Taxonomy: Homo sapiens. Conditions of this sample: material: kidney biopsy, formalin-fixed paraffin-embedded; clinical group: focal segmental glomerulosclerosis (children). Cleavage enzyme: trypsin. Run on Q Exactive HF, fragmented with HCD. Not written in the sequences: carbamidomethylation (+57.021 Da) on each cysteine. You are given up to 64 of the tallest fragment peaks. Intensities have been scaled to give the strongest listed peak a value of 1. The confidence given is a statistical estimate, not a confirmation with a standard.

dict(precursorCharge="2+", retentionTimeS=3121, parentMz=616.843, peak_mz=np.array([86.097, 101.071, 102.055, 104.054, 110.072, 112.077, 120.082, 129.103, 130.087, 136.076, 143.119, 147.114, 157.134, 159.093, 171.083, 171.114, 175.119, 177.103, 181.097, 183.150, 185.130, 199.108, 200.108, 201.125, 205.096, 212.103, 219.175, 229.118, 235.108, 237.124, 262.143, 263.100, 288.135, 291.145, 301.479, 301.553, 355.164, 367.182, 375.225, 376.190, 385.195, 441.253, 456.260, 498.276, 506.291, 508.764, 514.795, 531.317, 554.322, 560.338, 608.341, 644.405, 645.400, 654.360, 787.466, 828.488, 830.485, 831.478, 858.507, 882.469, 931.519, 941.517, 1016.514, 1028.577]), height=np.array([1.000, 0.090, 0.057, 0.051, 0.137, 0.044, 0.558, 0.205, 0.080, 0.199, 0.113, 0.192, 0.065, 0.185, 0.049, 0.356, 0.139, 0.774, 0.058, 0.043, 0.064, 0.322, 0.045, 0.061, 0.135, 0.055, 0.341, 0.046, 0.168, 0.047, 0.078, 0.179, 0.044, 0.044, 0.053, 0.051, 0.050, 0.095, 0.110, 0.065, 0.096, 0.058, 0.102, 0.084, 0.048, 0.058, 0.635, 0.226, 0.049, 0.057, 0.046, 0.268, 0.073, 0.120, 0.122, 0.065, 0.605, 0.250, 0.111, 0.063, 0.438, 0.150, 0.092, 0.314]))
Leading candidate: GFPTWLK[+27.9949]LDK
Confidence: 90%
Modified residues: formylation on K7
Formula: C60H89N13O15
Order not shown by the fragments: G1-F2
Fragment annotation: 86.097 imm. L/I | 120.082 imm. F | 129.103 y1-H2O | 130.087 y1-NH3 | 147.114 y1 | 159.093 imm. W | 171.114 internal-PT-CO | 177.103 a2 | 181.097 internal-PT-H2O | 199.108 internal-PT | 201.125 internal-LD-CO | 205.096 b2 | 229.118 internal-LD | 262.143 y2 | 288.135 internal-TW | 375.225 y3 | 385.195 b4-H2O | 456.260 internal-WLK[+27.9949] | 498.276 internal-PTWL | 506.291 y8-NH3^2 | 514.795 y8^2 | 531.317 y4 | 644.405 y5 | 654.360 internal-PTWLK[+27.9949] | 830.485 y6 | 931.519 y7 | 1028.577 y8